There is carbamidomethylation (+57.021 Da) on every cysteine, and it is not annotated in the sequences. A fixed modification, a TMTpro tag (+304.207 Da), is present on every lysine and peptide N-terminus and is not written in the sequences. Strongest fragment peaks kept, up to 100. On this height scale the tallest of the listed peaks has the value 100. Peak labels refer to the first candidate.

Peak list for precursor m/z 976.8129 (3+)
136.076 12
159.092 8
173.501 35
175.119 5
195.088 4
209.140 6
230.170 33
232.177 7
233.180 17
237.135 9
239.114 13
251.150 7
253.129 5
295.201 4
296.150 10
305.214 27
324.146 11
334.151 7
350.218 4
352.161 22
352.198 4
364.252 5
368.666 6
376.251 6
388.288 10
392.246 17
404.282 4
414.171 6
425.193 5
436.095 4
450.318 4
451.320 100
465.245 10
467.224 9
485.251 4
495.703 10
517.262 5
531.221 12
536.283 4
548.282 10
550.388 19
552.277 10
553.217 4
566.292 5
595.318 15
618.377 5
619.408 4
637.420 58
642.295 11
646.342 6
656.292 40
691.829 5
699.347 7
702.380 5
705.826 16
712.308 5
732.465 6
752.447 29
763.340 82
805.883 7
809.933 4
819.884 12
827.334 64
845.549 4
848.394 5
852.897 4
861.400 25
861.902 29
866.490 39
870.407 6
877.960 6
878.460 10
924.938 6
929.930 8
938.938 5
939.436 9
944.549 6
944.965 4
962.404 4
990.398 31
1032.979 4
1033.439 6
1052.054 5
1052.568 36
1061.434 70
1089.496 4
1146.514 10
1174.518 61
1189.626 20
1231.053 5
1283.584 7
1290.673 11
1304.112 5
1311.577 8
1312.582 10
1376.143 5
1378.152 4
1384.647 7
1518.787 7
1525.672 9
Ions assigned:
136.076: Imm-Y
159.092: Imm-W
209.140: internal HV-CO
237.135: internal HV
239.114: internal TH
251.150: internal LH
296.150: internal HW-CO
305.214: whole tag
324.146: internal HW
350.218: internal LHV
352.161: internal HVD
352.198: internal ITH
364.252: a1
392.246: b1
425.193: internal THW
436.095: internal CCD
451.320: y1
465.245: internal LHVD
467.224: internal DITH
485.251: internal YALH
550.388: y2
552.277: b2
553.217: internal HWND
595.318: y7(2+)
619.408: y3-H2O
637.420: y3
656.292: b8(2+)
702.380: y9(2+)
705.826: b9(2+)
712.308: b3
752.447: y4
763.340: b10(2+)
819.884: b11(2+)
827.334: b4
861.400: b12-H2O(2+)
861.902: b12-H2O(2+) isotope
866.490: y5
870.407: b12(2+)
877.960: y12(2+)
878.460: y12(2+) isotope
929.930: b13-H2O(2+)
938.938: b13(2+)
939.436: b13(2+) isotope
962.404: a5
990.398: b5
1033.439: a6
1052.568: y6
1061.434: b6
1146.514: b16(2+)
1174.518: b7
1189.626: y7
1231.053: b18-NH3(2+)
1283.584: a8
1290.673: y8
1311.577: b8
1312.582: b8 isotope
1518.787: y10
1525.672: b10
Peptide call: SCCDYALHVDITHWNDSVK
Posterior probability: 99%
Next best: none found
Modifications: only the fixed ones | Theoretical neutral mass: 2927.4191 Da | Explained intensity: 78% | Taxon: Rattus norvegicus | Precursor neutral mass: 2927.417 Da

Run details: The material is from Rattus norvegicus. Recorded for this sample: material: whole brain. Protease used: trypsin. Fragmentation by HCD; spectra measured on Orbitrap Fusion.